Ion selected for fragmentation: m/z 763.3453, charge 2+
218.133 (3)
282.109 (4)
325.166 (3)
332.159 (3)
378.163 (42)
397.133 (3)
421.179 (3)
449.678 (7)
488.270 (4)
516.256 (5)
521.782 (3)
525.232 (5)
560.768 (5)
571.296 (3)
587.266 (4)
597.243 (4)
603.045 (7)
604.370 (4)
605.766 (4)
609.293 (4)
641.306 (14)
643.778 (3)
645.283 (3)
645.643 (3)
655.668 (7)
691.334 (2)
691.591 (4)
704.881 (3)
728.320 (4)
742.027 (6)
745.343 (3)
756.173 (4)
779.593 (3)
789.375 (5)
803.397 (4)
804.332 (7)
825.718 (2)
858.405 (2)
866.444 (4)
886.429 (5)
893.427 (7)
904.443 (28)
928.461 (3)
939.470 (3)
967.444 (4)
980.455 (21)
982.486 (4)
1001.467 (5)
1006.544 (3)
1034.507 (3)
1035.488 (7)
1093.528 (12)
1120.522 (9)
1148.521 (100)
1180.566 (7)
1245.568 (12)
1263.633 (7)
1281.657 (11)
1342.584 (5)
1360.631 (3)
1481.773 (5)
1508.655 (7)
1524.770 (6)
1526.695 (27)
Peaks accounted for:
y3: 378.163
y4: 525.232
y7: 893.427
y8: 980.455
y9: 1093.528
y10: 1180.566
y11^2: 641.306
b7: 789.375
b9: 1001.467
b10: 1148.521
b11: 1245.568
b12-H2O: 1342.584
a10: 1120.522
internal RDPF: 516.256
Best hit: DETSLSRDPFPDF (confident, 98%)
Modifications: none
Chemical formula: C67H96N16O25
Error: +1.8 ppm
Share of listed intensity explained: 49%
Specificity: one end was not made by the enzyme
Residues the ladder does not order: D1-E2, D8-P9, D12-F13

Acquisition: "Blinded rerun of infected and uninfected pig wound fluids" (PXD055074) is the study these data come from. This one is from Sus scrofa domesticus. The sample: material: wound fluid from dressing; time: 24 hours post infection (day 1); extract: endogenous peptides (30 kDa filtrate). Proteins were proteolysed with trypsin. The spectra were recorded on timsTOF HT.